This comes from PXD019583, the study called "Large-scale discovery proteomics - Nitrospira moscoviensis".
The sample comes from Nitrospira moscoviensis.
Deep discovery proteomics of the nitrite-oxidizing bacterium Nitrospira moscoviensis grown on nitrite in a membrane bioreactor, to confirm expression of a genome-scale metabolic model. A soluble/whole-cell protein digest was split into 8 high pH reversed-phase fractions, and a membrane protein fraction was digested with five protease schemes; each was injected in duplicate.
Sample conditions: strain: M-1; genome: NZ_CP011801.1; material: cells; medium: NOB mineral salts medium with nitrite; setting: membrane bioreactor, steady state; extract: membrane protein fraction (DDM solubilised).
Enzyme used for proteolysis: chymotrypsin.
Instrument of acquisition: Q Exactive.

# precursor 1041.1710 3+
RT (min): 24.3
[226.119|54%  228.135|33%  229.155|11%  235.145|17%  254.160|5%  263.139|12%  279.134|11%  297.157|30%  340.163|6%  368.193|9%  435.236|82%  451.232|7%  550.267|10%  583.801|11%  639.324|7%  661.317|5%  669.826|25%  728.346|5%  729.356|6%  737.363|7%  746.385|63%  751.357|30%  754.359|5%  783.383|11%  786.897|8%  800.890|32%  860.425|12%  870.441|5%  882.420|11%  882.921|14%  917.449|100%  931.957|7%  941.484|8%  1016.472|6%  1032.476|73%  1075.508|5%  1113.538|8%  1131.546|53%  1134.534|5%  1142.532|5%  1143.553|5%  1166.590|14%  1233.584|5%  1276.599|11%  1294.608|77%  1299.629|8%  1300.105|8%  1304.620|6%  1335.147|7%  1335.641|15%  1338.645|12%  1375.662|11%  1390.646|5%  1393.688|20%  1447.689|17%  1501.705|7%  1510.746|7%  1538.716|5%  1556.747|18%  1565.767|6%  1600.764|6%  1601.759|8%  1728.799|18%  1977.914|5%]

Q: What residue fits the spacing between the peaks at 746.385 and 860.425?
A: The separation is 114.040, consistent with asparagine (N) at residue mass 114.043.

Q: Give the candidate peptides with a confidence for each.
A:
#1 INPQAAKDRGINDGDYVYVDGNPVDRPY (confidence 99%)

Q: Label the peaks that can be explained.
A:
279.134  y2
435.236  y3
550.267  y4
746.385  y6
860.425  y7
917.449  y8
1032.476  y9
1131.546  y10
1294.608  y11
1393.688  y12
1556.747  y13
1142.532  y20++
1299.629  y23++
1335.147  y24++
1447.689  y26++
228.135  b2
1565.767  b15
783.383  b15++
729.356  y6-NH3
1113.538  y10-H2O
1276.599  y11-H2O
1375.662  y12-H2O
1538.716  y13-H2O
1390.646  y25-NH3++
1335.641  b25-NH3++
226.119  internal-PQ
235.145  internal-YV-CO
254.160  internal-RP
263.139  internal-YV
297.157  internal-PQA
340.163  internal-NPQ
368.193  internal-PQAA

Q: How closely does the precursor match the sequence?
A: Since the calculated m/z is 1041.1706, the error works out to +0.3 ppm.